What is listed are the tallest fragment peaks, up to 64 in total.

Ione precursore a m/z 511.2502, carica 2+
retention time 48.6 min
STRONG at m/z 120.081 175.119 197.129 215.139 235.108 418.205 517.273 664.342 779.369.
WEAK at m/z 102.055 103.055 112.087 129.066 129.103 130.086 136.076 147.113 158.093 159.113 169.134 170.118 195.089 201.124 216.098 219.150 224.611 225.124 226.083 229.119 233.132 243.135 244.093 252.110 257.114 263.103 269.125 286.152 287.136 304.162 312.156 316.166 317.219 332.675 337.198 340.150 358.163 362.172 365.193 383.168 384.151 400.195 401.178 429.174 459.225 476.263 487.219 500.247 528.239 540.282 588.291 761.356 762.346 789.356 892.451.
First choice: EIDFVNER
ID confidence: 99%
PTMs: none; Chemical formula: C44H68N12O16; Precursor mass error: -1.7 ppm; Share of listed intensity explained: 79%; Cleavages seen: 7 of 7; Precursor neutral mass: 1020.486 Da
Explained peaks: 175.119 y1, 304.162 y2, 418.205 y3, 517.273 y4, 664.342 y5, 332.675 y5++, 779.369 y6, 892.451 y7, 243.135 b2, 358.163 b3, 158.093 y1-NH3, 286.152 y2-H2O, 287.136 y2-NH3, 400.195 y3-H2O, 401.178 y3-NH3, 500.247 y4-NH3, 761.356 y6-H2O, 762.346 y6-NH3, 225.124 b2-H2O, 340.150 b3-H2O, 487.219 b4-H2O, 102.055 a1, 215.139 a2, 201.124 int ID-CO, 216.098 int NE-CO, 226.083 int NE-H2O, 229.119 int ID, 235.108 int DF-CO, 244.093 int NE, 263.103 int DF, 362.172 int DFV, 112.087 immonium R-NH3, 120.081 immonium F

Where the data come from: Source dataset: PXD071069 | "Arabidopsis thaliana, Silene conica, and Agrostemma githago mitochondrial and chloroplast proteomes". Recorded for this sample: organism: Arabidopsis thaliana; strain: Col-0; material: purified chloroplasts from rosette leaves; time: about 9 weeks after sowing; medium: potting mix, short day (10 h light); extract: PreOmics iST lysis, S-trap tryptic digest. Digested with trypsin. Spectra were acquired by HCD fragmentation; the instrument was Q Exactive HF.